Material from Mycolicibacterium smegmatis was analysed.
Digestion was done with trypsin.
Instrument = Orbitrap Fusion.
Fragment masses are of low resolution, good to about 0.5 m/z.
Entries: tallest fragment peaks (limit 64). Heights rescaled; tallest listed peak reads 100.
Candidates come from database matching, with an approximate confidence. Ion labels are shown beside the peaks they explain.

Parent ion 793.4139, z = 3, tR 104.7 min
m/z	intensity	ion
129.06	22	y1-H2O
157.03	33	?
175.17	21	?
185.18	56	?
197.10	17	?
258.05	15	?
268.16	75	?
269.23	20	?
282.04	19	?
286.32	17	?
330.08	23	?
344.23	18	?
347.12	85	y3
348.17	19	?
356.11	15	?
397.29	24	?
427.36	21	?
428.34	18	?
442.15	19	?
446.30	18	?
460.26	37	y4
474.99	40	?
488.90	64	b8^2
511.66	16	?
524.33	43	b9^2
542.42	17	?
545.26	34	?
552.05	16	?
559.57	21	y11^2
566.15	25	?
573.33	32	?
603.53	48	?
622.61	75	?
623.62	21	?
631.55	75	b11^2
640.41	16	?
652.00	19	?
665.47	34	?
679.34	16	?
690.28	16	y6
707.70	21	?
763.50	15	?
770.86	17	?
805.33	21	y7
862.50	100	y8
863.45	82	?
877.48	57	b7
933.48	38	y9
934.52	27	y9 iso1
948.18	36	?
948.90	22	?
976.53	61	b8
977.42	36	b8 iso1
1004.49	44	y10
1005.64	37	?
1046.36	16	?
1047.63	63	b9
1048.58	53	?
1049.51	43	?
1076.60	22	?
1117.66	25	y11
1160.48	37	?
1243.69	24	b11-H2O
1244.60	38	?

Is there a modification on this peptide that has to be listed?
Nope.

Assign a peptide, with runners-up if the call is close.
FEDRVVMVALTLAAGDTELAEK, confident